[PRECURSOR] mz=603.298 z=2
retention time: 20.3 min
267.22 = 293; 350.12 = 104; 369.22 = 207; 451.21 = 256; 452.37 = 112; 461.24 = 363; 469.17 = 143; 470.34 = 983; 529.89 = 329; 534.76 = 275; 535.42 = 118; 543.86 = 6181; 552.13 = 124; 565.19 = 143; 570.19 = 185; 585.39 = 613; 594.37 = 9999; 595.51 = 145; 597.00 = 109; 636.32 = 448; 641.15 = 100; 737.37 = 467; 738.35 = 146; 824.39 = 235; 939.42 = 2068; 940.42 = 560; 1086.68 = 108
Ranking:
  [+229.1629]-ATYATSDFT - very high, 99%
Modified residues: a TMT 6/10/11-plex tag on the N-terminus
Molecular formula: C51[13C]4H81N10[15N]O19
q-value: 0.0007
Protein match: Protease 1 (P15636)
Location: 312-320
Taxon: Achromobacter lyticus
Specificity: one end was not made by the enzyme
Labelled peaks: y2 at 267.22, y4-H2O at 451.21, b7^2+ at 470.34, precursor-H2O^2+ at 594.37, b4 at 636.32, b5 at 737.37, b5 iso1 at 738.35, b6 at 824.39, b7 at 939.42, b7 iso1 at 940.42

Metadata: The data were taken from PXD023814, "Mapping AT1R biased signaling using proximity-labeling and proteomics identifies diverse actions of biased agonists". Sampled organism(s): Homo sapiens. Recorded for this sample: material: cells (streptavidin-enriched proximity-labeled proteins); genotype: doxycycline-inducible AT1R-APEX overexpression; extract: biotin-streptavidin enrichment; method: TMT multiplexed labeling, Orbitrap. The proteins had been digested by trypsin. Peptide fragmentation: CID. Low-resolution MS/MS; allow 0.5 m/z on fragment masses.